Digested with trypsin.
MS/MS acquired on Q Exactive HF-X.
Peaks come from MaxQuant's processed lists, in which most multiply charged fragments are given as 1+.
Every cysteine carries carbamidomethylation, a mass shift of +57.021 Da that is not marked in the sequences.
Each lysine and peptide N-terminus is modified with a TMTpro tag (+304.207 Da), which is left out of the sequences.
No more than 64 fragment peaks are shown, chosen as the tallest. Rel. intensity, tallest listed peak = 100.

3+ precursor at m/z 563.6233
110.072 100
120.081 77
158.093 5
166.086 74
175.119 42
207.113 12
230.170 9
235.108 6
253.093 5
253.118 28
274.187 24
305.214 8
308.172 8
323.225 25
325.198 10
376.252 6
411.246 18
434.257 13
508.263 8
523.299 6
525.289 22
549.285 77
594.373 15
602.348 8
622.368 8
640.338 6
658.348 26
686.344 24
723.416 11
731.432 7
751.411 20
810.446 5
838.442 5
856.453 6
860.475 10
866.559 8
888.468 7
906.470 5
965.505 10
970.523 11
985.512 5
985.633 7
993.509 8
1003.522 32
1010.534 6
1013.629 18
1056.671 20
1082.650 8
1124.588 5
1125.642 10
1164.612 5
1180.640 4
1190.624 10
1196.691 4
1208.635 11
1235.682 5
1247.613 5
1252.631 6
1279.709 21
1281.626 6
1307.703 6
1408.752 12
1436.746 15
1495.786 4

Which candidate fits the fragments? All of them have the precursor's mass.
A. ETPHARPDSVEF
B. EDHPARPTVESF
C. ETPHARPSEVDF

It is B, EDHPARPTVESF. In terms of matched b and y ions, the counts are 3 for A, 11 for B and 4 for C.

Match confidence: confident
Annotated peaks:
110.072 → imm H
120.081 → imm F
166.086 → y_1
235.108 → y_2-H2O
253.093 → DH internal
253.118 → y_2
305.214 → tag ion
325.198 → PAR internal
434.257 → b_1
523.299 → PARPT internal
549.285 → b_2
622.368 → PARPTV internal
658.348 → a_3
686.344 → b_3
906.470 → y_8
985.512 → y_9-H2O
993.509 → b_6-NH3
1003.522 → y_9
1010.534 → b_6
1180.640 → a_8
1190.624 → b_8-H2O
1208.635 → b_8
1279.709 → a_9
1307.703 → b_9
1408.752 → a_10
1436.746 → b_10